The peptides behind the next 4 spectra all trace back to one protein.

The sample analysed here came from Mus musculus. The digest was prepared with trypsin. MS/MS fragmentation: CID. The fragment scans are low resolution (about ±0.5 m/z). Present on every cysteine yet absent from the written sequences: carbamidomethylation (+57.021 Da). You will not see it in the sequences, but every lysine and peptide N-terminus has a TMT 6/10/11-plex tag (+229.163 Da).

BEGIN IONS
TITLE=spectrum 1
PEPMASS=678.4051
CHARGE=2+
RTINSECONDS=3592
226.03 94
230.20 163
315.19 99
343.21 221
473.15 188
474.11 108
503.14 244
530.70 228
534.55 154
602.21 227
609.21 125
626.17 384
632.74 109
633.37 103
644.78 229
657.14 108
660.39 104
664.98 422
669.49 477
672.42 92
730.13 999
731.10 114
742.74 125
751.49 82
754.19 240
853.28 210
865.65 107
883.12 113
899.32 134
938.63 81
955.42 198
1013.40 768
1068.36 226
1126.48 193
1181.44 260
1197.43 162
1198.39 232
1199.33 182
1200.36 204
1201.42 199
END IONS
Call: LCVQPQLLR (0.99)
Fragment matches: a1+ at 315.19, b1+ at 343.21, b2+ at 503.14, b3+ at 602.21, y5-NH3+ at 609.21, y5+ at 626.17, precursor-H2O++ at 669.49, b4+ at 730.13, b4+ isotope at 731.10, y6+ at 754.19, y7+ at 853.28, b6+ at 955.42, y8+ at 1013.40, b7+ at 1068.36, b8+ at 1181.44

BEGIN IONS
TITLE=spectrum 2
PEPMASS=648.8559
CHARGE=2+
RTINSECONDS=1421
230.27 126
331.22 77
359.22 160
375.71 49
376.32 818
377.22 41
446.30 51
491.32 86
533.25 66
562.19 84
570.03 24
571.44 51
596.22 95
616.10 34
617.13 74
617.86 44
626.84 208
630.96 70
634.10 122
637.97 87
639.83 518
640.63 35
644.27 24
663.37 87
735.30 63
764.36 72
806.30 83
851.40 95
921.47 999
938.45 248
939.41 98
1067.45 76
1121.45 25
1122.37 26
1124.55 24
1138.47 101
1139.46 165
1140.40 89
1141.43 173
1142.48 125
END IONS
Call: ESSTTADK (0.99)
Fragment matches: a1+ at 331.22, b1+ at 359.22, y1+ at 376.32, y1+ isotope at 377.22, b2+ at 446.30, y2+ at 491.32, b3+ at 533.25, y3+ at 562.19, b4-H2O+ at 616.10, b4+ at 634.10, precursor-H2O++ at 639.83, y4+ at 663.37, b5+ at 735.30, y5+ at 764.36, b6+ at 806.30, y6+ at 851.40, b7+ at 921.47, y7+ at 938.45, y7+ isotope at 939.41

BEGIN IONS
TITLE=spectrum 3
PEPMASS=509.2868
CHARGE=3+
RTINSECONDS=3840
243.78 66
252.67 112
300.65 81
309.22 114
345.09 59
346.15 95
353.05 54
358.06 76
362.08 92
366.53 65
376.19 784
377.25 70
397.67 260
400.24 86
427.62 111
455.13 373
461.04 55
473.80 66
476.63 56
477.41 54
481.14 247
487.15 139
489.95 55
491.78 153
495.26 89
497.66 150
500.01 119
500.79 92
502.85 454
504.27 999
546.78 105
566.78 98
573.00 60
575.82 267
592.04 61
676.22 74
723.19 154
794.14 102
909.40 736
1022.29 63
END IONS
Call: AGFSMADLQK (0.99)
Fragment matches: y2++ at 252.67, y3++ at 309.22, b5-H2O++ at 353.05, b2+ at 358.06, b5++ at 362.08, y1+ at 376.19, y1+ isotope at 377.25, b6++ at 397.67, b7++ at 455.13, b3-H2O+ or y2-NH3+ at 487.15, y2+ at 504.27, b9-H2O++ at 566.78, b9++ or y8-H2O++ at 575.82, b5+ at 723.19, b7+ at 909.40, b8+ at 1022.29

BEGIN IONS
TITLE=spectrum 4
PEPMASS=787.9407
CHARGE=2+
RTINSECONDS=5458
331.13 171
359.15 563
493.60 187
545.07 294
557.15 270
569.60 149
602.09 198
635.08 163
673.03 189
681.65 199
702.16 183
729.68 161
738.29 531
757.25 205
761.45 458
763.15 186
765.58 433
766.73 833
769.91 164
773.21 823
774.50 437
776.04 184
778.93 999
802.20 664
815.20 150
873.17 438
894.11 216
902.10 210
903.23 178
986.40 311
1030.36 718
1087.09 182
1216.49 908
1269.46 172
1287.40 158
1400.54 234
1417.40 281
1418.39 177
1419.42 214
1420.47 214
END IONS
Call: EWGAEALTSLIR (0.99)
Fragment matches: a1+ at 331.13, b1+ at 359.15, b2+ at 545.07, b3+ at 602.09, b4+ at 673.03, y6+ at 702.16, y7+ at 773.21, precursor-H2O++ at 778.93, b5+ at 802.20, b6+ at 873.17, b7+ at 986.40, y10+ at 1030.36, y11+ at 1216.49, b10-H2O+ at 1269.46, b10+ at 1287.40, b11+ at 1400.54

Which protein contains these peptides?
Protein MON2 homolog (Mon2, Q80TL7).